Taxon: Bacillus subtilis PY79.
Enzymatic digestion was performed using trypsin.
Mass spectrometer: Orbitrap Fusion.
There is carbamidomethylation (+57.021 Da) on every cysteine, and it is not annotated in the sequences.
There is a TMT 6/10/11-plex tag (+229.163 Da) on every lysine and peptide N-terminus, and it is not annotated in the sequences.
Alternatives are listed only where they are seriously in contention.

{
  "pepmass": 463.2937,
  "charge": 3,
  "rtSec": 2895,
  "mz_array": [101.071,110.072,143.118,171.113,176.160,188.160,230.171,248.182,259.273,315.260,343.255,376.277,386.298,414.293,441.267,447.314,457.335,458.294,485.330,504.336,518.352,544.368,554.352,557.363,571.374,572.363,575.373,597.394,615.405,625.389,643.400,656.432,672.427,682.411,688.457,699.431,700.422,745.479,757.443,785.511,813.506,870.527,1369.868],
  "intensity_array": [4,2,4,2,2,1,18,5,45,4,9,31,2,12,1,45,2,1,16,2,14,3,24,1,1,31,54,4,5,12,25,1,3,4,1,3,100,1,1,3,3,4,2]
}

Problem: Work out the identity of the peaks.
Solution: 376.28: y1, 447.31: y2, 518.35: y3, 575.37: y4, 688.46: y5, 745.48: y6, 343.26: b1, 414.29: b2, 485.33: b3, 572.36: b4, 643.40: b5, 700.42: b6, 813.51: b7, 870.53: b8, 557.36: y4-H2O, 554.35: b4-H2O, 625.39: b5-H2O, 682.41: b6-H2O, 315.26: a1, 386.30: a2, 457.34: a3, 544.37: a4, 615.41: a5, 672.43: a6, 785.51: a7, 143.12: internal GI-CO, 171.11: internal GI, 230.17: tag ion

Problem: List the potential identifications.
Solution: LAASAGIGAAK
Reliability: 0.99

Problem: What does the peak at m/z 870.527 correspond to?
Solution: Peak m/z 870.527 -> b8: the first 8 residues (LAASAGIG), charge 1+.

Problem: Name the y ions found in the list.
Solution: y1, y2, y3, y4, y5 and y6.

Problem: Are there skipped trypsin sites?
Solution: Count: 0.